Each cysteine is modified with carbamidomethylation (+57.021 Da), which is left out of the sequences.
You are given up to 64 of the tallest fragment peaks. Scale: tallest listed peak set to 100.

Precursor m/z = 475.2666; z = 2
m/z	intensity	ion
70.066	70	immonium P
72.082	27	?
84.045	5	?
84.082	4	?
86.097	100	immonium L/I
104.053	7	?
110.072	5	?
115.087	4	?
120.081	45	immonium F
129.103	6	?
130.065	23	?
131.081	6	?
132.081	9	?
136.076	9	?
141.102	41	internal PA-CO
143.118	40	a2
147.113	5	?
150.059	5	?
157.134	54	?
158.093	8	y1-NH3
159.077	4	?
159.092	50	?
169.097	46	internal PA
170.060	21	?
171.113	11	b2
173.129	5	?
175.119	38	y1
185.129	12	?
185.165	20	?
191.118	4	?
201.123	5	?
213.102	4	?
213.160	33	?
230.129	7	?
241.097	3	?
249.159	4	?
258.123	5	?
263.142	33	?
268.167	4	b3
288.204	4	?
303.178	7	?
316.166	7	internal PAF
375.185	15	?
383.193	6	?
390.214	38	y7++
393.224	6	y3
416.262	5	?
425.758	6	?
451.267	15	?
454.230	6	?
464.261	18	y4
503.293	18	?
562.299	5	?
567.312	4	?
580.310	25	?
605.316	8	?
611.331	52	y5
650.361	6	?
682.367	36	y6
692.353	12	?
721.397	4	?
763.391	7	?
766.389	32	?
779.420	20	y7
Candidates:
1. GLPAFAAFR: almost certain
Share of listed intensity explained: 51%; From protein: 3-amino-5-hydroxybenzoic acid synthase (gdnA, Q0RS85); Residues: 319-327; Neutral mass: 948.519 Da

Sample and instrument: Taxon: Frankia alni ACN14a. Sample conditions: strain: ACN14a. For digestion, trypsin was used. The mass spectrometer used for acquisition was Q Exactive.